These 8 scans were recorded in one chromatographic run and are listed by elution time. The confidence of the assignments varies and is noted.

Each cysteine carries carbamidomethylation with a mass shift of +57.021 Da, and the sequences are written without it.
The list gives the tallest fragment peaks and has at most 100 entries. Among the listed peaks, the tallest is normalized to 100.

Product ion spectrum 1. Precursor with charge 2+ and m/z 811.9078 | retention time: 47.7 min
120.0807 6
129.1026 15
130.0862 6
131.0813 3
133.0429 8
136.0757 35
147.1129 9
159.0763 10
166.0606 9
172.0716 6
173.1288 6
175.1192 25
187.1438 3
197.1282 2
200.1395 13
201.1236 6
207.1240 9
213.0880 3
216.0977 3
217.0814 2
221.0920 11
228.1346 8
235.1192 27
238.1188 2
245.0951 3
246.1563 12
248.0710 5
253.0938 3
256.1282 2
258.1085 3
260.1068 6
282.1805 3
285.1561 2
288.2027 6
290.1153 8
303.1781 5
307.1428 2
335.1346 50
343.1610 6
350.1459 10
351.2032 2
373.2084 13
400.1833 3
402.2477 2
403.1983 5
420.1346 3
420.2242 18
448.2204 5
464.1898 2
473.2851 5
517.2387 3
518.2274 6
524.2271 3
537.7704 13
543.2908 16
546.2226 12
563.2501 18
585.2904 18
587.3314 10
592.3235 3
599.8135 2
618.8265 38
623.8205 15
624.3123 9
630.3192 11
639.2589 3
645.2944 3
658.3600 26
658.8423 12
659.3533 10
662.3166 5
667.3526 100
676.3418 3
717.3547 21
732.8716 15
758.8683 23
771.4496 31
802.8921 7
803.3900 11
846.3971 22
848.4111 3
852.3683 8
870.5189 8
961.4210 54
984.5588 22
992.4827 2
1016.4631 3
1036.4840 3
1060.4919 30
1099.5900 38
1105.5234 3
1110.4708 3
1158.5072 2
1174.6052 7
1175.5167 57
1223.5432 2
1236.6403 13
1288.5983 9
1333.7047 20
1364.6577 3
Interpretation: SAMPHDNVLANAVQR
How sure: 99%
Theoretical neutral mass: 1621.7995 Da | Share of listed intensity explained: 38% | Neutral mass: 1621.801 Da
Labelled peaks: 131.0813 = a2, 159.0763 = b2, 175.1192 = y1, 285.1561 = internal NAV, 290.1153 = b3, 303.1781 = y2, 350.1459 = internal PHD, 402.2477 = y3, 464.1898 = internal PHDN, 473.2851 = y4, 524.2271 = b5, 587.3314 = y5, 618.8265 = y11^2, 639.2589 = b6, 658.3600 = y6, 658.8423 = y12-NH3^2, 667.3526 = y12^2, 676.3418 = internal PHDNVL, 732.8716 = y13^2, 771.4496 = y7, 802.8921 = precursor-H2O^2, 803.3900 = precursor-NH3^2, 852.3683 = b8, 870.5189 = y8, 984.5588 = y9, 1036.4840 = b10, 1099.5900 = y10, 1236.6403 = y11, 1333.7047 = y12

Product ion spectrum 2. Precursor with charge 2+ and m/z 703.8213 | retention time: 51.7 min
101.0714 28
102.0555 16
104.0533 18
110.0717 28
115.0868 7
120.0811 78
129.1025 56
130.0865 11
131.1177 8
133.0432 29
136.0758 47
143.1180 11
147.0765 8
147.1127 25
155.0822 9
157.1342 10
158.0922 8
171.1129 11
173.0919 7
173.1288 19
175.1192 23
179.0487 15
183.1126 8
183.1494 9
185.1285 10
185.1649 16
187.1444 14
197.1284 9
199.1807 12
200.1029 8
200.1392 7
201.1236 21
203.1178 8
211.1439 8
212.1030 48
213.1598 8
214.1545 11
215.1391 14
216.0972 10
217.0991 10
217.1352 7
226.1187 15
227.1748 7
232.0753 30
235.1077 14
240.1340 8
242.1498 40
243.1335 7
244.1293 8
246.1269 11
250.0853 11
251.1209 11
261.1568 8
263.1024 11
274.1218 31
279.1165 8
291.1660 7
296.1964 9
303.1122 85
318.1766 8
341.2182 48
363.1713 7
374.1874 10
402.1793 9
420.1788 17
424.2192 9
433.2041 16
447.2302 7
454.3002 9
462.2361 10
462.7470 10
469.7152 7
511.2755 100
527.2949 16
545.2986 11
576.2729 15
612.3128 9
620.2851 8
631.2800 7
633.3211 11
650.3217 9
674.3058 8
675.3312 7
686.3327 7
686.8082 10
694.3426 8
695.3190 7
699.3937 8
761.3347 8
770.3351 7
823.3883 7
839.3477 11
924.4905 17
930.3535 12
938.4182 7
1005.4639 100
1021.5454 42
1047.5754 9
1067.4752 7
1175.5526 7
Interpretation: ACAVPFSPDTEGR
How sure: 99%
Theoretical neutral mass: 1405.6296 Da | Share of listed intensity explained: 26% | Neutral mass: 1405.628 Da
Labelled peaks: 102.0555 = Imm-E, 120.0811 = Imm-F, 133.0432 = Imm-C(cam), 158.0922 = y1-NH3, 175.1192 = y1, 232.0753 = b2, 303.1122 = b3, 374.1874 = a4, 402.1793 = b4, 462.2361 = y4, 674.3058 = y6, 695.3190 = precursor-NH3^2, 761.3347 = y7, 1005.4639 = y9, 1175.5526 = y11

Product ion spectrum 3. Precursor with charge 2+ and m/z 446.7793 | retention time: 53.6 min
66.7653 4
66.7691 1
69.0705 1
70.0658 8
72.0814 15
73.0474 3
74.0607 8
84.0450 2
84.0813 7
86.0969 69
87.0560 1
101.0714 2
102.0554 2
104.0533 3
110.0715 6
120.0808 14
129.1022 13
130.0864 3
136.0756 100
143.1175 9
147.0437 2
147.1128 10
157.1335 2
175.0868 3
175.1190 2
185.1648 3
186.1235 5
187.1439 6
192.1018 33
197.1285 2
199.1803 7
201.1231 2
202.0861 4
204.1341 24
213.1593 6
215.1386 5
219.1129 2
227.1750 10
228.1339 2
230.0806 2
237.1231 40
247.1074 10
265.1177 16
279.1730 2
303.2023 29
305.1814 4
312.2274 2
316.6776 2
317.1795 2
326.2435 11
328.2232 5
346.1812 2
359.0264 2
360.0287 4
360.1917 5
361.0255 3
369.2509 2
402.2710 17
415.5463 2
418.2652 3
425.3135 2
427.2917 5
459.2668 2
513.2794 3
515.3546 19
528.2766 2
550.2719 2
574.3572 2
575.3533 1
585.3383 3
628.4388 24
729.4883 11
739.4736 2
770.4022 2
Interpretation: YTIIVVGK
How sure: 99%
Theoretical neutral mass: 891.5430 Da | Share of listed intensity explained: 76% | Neutral mass: 891.544 Da
Labelled peaks: 72.0814 = Imm-V, 74.0607 = Imm-T, 84.0813 = Imm-K-NH3, 86.0969 = Imm-L/I, 129.1022 = y1-H2O, 130.0864 = y1-NH3, 136.0756 = Imm-Y, 147.1128 = y1, 185.1648 = internal IV-CO, 186.1235 = y2-H2O, 187.1439 = internal TI-CO, 197.1285 = internal TI-H2O, 199.1803 = internal II-CO, 204.1341 = y2, 213.1593 = internal IV, 215.1386 = internal TI, 227.1750 = internal II, 237.1231 = a2, 247.1074 = b2-H2O, 265.1177 = b2, 303.2023 = y3, 312.2274 = internal IVV, 326.2435 = internal IIV, 328.2232 = internal TII, 360.1917 = b3-H2O, 369.2509 = internal IVVG, 402.2710 = y4, 425.3135 = internal IIVV, 427.2917 = internal TIIV, 515.3546 = y5, 628.4388 = y6, 729.4883 = y7
Probably mixed in: LRNEFTGVLTGK/3 at m/z 445.59, with 305.1814 = y3, 418.2652 = y4, 513.2794 = b4, 574.3572 = y6

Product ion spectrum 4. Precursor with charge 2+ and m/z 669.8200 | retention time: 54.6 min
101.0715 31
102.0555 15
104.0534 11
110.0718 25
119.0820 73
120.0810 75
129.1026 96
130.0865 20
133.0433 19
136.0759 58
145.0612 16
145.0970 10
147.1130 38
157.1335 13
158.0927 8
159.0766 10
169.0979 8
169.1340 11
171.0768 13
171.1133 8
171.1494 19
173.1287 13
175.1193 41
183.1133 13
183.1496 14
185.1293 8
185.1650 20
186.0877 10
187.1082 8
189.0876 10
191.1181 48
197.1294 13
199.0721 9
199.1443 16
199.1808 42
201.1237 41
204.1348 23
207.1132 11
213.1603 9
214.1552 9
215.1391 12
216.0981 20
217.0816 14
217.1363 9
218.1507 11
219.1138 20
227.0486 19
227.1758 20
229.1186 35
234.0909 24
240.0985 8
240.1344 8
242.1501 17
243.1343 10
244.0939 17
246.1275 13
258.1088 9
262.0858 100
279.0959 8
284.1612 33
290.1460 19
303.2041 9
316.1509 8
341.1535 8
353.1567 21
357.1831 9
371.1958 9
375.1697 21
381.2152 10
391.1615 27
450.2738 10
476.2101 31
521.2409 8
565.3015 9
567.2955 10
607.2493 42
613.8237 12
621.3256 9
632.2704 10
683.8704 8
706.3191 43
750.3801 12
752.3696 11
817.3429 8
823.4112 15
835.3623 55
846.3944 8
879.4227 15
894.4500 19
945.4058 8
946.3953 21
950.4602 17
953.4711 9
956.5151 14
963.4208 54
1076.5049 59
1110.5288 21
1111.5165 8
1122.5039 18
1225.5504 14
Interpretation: IDSEAANAWYAK
How sure: 99%
Theoretical neutral mass: 1337.6252 Da | Share of listed intensity explained: 21% | Neutral mass: 1337.625 Da
Labelled peaks: 102.0555 = Imm-E, 129.1026 = y1-H2O, 130.0865 = y1-NH3, 136.0759 = Imm-Y, 147.1130 = y1, 201.1237 = a2, 218.1507 = y2, 229.1186 = b2, 316.1509 = b3, 381.2152 = y3, 567.2955 = y4, 752.3696 = y6, 823.4112 = y7, 894.4500 = y8, 1110.5288 = y10, 1225.5504 = y11
Probably mixed in: TCLQEVMGEDR/2 at m/z 669.30, with 175.1193 = y1, 262.0858 = b2, 290.1460 = y2, 375.1697 = b3, 476.2101 = y4, 607.2493 = y5, 632.2704 = b5, 706.3191 = y6, 835.3623 = y7, 963.4208 = y8, 1076.5049 = y9

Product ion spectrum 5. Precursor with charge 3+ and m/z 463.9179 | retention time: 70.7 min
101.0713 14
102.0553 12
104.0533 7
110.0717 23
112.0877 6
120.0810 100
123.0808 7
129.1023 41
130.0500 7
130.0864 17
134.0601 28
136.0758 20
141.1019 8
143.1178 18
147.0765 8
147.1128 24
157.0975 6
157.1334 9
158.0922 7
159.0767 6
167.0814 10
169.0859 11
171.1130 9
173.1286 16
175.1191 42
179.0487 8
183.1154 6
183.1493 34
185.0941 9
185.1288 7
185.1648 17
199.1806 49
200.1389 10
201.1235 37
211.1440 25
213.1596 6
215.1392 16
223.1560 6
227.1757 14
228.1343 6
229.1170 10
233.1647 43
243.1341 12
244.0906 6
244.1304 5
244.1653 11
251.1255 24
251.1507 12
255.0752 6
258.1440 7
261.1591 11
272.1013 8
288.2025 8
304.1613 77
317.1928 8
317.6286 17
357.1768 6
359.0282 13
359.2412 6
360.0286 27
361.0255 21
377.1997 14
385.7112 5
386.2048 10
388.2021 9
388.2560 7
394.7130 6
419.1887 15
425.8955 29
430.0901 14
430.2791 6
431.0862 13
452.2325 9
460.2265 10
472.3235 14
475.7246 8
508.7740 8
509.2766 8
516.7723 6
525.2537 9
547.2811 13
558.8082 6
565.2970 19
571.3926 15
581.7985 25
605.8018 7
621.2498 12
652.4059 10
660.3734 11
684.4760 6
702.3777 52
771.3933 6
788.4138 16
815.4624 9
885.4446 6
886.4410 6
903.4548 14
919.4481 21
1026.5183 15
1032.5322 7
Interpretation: FLPLMCIRPDK
How sure: 99%
Theoretical neutral mass: 1388.7308 Da | Share of listed intensity explained: 24% | Neutral mass: 1388.732 Da
Labelled peaks: 104.0533 = Imm-M, 112.0877 = Imm-R-NH3, 120.0810 = Imm-F, 129.1023 = y1-H2O, 130.0864 = y1-NH3, 147.1128 = y1, 233.1647 = a2, 244.1304 = y2-H2O, 261.1591 = b2, 377.1997 = y9^3, 394.7130 = y6^2, 460.2265 = y7^2, 516.7723 = y8^2, 565.2970 = y9^2, 771.3933 = y6-NH3, 788.4138 = y6, 919.4481 = y7, 1032.5322 = y8

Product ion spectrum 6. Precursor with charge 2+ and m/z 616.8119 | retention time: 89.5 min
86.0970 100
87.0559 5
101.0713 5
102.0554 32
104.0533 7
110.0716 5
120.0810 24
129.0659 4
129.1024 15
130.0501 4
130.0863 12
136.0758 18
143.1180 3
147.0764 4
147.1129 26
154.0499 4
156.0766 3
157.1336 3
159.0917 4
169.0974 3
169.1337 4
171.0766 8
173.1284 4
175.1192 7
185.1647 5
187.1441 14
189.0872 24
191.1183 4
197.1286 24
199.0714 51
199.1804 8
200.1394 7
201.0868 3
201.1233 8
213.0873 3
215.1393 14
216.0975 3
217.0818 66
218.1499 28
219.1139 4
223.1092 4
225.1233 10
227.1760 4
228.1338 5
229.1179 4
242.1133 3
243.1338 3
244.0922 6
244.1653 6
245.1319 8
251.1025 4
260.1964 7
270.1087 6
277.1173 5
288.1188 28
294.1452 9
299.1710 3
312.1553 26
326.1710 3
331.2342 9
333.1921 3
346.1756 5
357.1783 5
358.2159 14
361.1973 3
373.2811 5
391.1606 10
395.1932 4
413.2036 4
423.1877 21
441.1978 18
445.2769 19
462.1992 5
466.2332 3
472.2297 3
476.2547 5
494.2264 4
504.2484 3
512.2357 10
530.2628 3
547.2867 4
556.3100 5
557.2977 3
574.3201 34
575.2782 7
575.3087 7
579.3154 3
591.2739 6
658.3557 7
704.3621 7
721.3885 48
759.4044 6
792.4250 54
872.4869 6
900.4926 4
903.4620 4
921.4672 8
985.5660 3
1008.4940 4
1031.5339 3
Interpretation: (pyro)-QISEAFENIAK
How sure: 50%
Could also be: (pyro)-QISEAFENLAK - 50%
The sequence fits with Ile and with Leu.
Neutral mass: 1231.609 Da
Labelled peaks (best match): 86.0970 = Imm-L/I, 87.0559 = Imm-N, 101.0713 = Imm-Q, 102.0554 = Imm-E, 120.0810 = Imm-F, 129.1024 = y1-H2O, 130.0863 = y1-NH3, 147.1129 = y1, 189.0872 = internal SE-CO, 191.1183 = internal AF-CO, 197.1286 = a2, 199.0714 = internal SE-H2O, 200.1394 = y2-H2O, 201.0868 = internal EA, 201.1233 = y2-NH3, 216.0975 = internal EN-CO, 217.0818 = internal SE, 218.1499 = y2, 219.1139 = internal AF, 225.1233 = b2, 228.1338 = internal NI, 244.0922 = internal EN, 270.1087 = internal SEA-H2O, 277.1173 = internal FE, 288.1188 = internal SEA, 294.1452 = b3-H2O, 299.1710 = internal NIA, 312.1553 = b3, 331.2342 = y3, 357.1783 = internal ENI, 361.1973 = y6^2, 391.1606 = internal FEN, 413.2036 = a4, 423.1877 = b4-H2O, 441.1978 = b4, 445.2769 = y4, 462.1992 = internal AFEN, 494.2264 = b5-H2O, 504.2484 = internal FENI, 512.2357 = b5, 556.3100 = y5-H2O, 557.2977 = y5-NH3, 574.3201 = y5, 704.3621 = y6-NH3, 721.3885 = y6, 792.4250 = y7, 903.4620 = y8-H2O, 921.4672 = y8, 1008.4940 = y9

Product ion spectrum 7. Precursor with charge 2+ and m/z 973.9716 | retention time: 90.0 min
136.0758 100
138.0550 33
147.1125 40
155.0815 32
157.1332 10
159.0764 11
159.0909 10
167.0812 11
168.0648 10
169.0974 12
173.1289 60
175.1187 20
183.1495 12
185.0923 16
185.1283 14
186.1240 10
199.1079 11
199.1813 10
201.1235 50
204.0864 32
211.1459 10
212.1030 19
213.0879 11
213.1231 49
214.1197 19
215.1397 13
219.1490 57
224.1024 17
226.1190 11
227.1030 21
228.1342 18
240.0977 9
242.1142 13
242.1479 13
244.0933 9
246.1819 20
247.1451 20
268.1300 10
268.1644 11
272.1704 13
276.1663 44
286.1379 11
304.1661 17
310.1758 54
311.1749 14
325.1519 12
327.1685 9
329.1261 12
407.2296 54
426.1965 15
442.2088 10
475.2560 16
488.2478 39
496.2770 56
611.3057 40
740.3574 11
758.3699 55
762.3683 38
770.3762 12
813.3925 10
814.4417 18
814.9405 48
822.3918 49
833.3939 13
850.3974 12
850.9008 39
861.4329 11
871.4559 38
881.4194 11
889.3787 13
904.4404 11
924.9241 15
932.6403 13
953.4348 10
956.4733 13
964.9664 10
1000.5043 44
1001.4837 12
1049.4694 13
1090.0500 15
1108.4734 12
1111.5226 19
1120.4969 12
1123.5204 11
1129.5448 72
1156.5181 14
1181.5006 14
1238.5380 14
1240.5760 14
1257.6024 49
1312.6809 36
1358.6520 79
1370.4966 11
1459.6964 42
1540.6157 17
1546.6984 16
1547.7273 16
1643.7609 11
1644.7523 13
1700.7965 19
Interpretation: VFGPSTTQEEIFDSYVK
How sure: 99%
Theoretical neutral mass: 1945.9309 Da | Share of listed intensity explained: 49% | Neutral mass: 1945.929 Da
Labelled peaks: 136.0758 = Imm-Y, 147.1125 = y1, 155.0815 = internal GP, 167.0812 = internal PS-H2O, 185.0923 = internal PS, 219.1490 = a2, 224.1024 = internal GPS-H2O, 242.1142 = internal GPS, 246.1819 = y2, 247.1451 = b2, 268.1300 = internal PST-H2O, 276.1663 = a3, 286.1379 = internal PST, 304.1661 = b3, 488.2478 = b5, 496.2770 = y4, 611.3057 = y5, 740.3574 = y6-H2O, 758.3699 = y6, 813.3925 = y14-H2O^2, 822.3918 = y14^2, 850.9008 = y15^2, 871.4559 = y7, 964.9664 = precursor-H2O^2, 1000.5043 = y8, 1111.5226 = y9-H2O, 1129.5448 = y9, 1240.5760 = y10-NH3, 1257.6024 = y10, 1358.6520 = y11, 1459.6964 = y12, 1643.7609 = y14, 1644.7523 = y14 13C, 1700.7965 = y15

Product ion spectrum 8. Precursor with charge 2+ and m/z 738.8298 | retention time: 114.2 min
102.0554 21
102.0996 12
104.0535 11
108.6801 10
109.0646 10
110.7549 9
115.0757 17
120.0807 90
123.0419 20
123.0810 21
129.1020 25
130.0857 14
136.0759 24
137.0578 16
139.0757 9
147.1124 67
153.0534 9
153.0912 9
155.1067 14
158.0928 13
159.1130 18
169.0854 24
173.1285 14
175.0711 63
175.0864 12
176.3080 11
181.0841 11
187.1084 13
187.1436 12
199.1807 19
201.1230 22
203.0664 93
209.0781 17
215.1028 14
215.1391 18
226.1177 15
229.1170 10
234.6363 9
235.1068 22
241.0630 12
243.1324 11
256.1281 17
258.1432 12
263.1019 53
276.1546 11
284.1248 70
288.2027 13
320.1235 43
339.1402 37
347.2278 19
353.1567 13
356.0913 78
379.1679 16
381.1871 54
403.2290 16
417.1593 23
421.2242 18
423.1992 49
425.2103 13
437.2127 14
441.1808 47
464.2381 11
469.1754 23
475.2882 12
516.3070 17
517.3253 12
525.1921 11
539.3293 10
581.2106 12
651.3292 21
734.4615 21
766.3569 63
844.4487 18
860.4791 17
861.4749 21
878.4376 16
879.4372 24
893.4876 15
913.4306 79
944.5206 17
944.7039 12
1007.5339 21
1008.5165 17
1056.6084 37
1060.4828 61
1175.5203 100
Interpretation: DSVDFFDDLFEK
How sure: 99%
Theoretical neutral mass: 1475.6456 Da | Share of listed intensity explained: 38% | Neutral mass: 1475.645 Da
Labelled peaks: 102.0554 = Imm-E, 120.0807 = Imm-F, 129.1020 = y1-H2O, 130.0857 = y1-NH3, 147.1124 = y1, 175.0711 = a2, 203.0664 = b2, 258.1432 = y2-H2O, 276.1546 = y2, 284.1248 = b3-H2O, 417.1593 = b4, 525.1921 = internal DFFD, 651.3292 = y5, 766.3569 = y6, 913.4306 = y7, 1060.4828 = y8, 1175.5203 = y9

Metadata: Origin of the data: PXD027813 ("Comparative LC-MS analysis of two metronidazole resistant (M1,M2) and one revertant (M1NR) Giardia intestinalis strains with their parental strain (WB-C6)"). The biological source of the sample is Giardia lamblia ATCC 50803. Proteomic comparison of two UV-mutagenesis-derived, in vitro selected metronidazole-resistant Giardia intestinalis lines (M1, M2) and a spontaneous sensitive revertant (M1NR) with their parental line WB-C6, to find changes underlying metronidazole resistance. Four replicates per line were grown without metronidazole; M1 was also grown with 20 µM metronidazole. Proteolysis: trypsin. Measured on Q Exactive Plus (HCD).